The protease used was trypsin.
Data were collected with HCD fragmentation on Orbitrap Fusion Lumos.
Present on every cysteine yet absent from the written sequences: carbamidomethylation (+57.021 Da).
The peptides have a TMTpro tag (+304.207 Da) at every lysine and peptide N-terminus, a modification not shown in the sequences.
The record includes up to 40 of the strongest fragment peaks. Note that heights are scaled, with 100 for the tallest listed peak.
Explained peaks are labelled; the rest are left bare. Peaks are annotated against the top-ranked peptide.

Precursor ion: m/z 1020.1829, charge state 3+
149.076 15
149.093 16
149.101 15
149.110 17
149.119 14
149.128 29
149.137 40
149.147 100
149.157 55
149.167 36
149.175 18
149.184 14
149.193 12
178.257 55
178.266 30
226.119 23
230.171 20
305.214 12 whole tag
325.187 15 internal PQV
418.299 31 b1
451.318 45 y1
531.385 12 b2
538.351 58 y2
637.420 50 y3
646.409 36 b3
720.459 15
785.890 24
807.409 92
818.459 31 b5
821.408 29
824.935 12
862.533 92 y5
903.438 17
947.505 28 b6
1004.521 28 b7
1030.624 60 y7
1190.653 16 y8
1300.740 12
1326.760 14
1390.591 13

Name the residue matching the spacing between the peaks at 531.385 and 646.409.
Difference 115.024, in line with aspartate (D) (residue mass 115.027).

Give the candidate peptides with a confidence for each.
- LLDGDEGPNTGGM[Oxidation]GAYCPAPQVSK (prob. 90%)

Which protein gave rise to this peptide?
Trifunctional purine biosynthetic protein adenosine-3 (Gart, Q64737), residues 221 to 244.